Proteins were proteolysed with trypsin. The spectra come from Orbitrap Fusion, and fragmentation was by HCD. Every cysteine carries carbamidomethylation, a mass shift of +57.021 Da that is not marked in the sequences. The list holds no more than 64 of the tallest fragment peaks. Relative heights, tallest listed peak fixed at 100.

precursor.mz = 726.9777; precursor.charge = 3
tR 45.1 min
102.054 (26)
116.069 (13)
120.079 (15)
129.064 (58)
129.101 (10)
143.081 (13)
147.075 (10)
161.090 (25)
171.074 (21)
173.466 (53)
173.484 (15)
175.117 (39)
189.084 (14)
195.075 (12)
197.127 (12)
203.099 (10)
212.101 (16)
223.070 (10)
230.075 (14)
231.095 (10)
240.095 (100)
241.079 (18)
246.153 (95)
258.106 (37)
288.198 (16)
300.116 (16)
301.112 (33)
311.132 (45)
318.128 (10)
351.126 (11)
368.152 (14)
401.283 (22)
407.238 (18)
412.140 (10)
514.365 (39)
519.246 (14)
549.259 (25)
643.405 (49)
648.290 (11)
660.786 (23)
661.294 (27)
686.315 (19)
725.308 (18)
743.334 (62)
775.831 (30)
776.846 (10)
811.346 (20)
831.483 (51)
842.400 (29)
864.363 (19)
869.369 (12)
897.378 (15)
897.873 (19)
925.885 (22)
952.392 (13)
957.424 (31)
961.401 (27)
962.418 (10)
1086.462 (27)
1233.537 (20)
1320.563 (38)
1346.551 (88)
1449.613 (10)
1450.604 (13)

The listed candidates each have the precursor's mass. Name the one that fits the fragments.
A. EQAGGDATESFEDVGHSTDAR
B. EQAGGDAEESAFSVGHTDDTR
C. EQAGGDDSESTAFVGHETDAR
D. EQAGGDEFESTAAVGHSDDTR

(A)
Series b and y, matched ions: 19 for A, 8 for B, 7 for C and 9 for D.

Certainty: 99%
Peak annotations: 175.117: y1; 246.153: y2; 549.259: y5; 686.315: y6; 743.334: y7; 842.400: y8; 957.424: y9; 1086.462: y10; 1233.537: y11; 1320.563: y12; 660.786: y12++; 1449.613: y13; 725.308: y13++; 775.831: y14++; 811.346: y15++; 897.378: y17++; 925.885: y18++; 961.401: y19++; 258.106: b2; 952.392: y19-H2O++; 240.095: b2-H2O; 241.079: b2-NH3; 311.132: b3-H2O; 368.152: b4-H2O; 102.054: a1; 129.064: internal AG; 161.090: internal ST-CO; 171.074: internal ST-H2O; 189.084: internal ST; 203.099: internal TE-CO; 230.075: internal GGD; 231.095: internal TE; 300.116: internal TES-H2O; 301.112: internal AGGD; 318.128: internal TES; 120.079: immonium F; 897.873: y17++ M+1; 1450.604: y13 M+1